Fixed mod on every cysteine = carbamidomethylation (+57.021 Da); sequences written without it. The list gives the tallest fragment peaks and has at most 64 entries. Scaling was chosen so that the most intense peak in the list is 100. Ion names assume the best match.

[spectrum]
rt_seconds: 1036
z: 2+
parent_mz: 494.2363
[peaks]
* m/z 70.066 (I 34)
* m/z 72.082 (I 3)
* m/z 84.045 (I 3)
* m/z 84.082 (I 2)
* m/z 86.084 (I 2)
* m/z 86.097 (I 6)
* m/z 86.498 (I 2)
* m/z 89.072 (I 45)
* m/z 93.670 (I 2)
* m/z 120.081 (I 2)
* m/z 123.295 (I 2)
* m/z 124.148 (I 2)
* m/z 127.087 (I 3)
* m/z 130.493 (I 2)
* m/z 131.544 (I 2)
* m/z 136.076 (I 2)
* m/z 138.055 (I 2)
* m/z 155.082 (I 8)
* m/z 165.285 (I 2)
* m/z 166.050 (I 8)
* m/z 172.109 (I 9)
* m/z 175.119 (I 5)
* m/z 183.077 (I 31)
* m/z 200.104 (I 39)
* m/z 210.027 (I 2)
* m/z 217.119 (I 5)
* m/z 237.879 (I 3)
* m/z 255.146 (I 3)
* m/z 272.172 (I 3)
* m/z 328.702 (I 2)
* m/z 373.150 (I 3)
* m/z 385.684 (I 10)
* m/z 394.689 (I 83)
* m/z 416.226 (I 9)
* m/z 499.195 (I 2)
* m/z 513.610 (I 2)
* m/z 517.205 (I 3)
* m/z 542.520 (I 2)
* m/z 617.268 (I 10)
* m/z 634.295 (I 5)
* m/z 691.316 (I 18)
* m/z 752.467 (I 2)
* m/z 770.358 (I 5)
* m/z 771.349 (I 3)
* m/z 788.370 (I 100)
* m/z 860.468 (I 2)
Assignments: y7 = 788.370, y7++ = 394.689, b2 = 200.104, immonium P = 70.066, b2-NH3 = 183.077, y6 = 691.316, y5-NH3 = 617.268, y7-H2O++ = 385.684, a2 = 172.109, y4 = 416.226, internal-PG = 155.082, y1 = 175.119, y5 = 634.295, y7-H2O = 770.358, y2 = 272.172, immonium Q-NH3 = 84.045, internal-PGW[Dioxidation] = 373.150, y2-NH3 = 255.146, internal-PG-CO = 127.087, internal-PGW[Dioxidation]GS = 517.205, y7-NH3 = 771.349
Putative IDs: {"AQPGW[Dioxidation]GSPR": "90%"}
PTMs: dioxidation on W5
Formula: C42H62N14O14
Calculated mass: 986.4570 Da
Error: +1.1 ppm
Explained intensity: 79%
Bonds covered: 6 of 8
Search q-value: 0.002
Residues whose order the peaks leave open: A1-Q2, G6-S7

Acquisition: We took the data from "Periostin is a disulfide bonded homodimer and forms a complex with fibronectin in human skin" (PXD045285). Source organism: Homo sapiens. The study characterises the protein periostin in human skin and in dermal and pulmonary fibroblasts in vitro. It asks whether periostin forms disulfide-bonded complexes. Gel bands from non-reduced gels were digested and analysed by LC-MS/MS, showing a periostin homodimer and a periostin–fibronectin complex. Experimental condition: material: pulmonary fibroblasts; fraction: gel band 1; extract: silver-stained gel band, in-gel tryptic digest. Protein cleavage by trypsin. Spectra were acquired by HCD fragmentation; the instrument was Orbitrap Eclipse.